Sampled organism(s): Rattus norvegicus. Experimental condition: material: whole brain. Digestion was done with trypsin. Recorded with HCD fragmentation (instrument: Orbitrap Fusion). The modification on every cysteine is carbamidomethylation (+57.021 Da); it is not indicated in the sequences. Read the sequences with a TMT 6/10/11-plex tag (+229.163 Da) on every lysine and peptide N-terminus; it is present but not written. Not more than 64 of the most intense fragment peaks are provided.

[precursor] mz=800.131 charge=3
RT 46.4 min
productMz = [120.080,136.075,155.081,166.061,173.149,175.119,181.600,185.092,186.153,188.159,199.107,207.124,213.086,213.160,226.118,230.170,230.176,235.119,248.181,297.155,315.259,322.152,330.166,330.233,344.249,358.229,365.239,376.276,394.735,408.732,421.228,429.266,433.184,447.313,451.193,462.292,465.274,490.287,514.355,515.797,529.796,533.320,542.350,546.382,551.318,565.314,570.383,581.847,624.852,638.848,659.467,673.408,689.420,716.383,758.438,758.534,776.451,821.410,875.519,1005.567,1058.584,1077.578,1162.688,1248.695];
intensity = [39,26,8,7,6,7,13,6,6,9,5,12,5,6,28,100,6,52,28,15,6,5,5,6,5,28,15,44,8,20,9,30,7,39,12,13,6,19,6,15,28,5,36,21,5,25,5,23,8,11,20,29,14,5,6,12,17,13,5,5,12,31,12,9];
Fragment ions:
| m/z | ion |
|---|---|
| 376.276 | y1 |
| 447.313 | y2 |
| 546.382 | y3 |
| 659.467 | y4 |
| 330.233 | y4^2+ |
| 758.534 | y5 |
| 358.229 | b1 |
| 429.266 | b2 |
| 542.350 | b3 |
| 689.420 | b4 |
| 776.451 | b5 |
| 875.519 | b6 |
| 1077.578 | b8 |
| 758.438 | b5-18 |
| 514.355 | a3 |
| 322.152 | int. PHS |
| 330.166 | int. SEI |
| 451.193 | int. PHSE |
| 120.080 | imm F |
| 230.170 | intact tag |
Plausible peptides:
- QAIFSVSDPHSEIVLVAK - firm, 99%
Elemental formula: C104[13C]8H182N24[15N]2O31
Calculated monoisotopic mass: 2397.3673 Da
Explained intensity: 46%
Bond coverage: 12 of 17
Protein's organism: Rattus norvegicus
Neutral mass: 2397.371 Da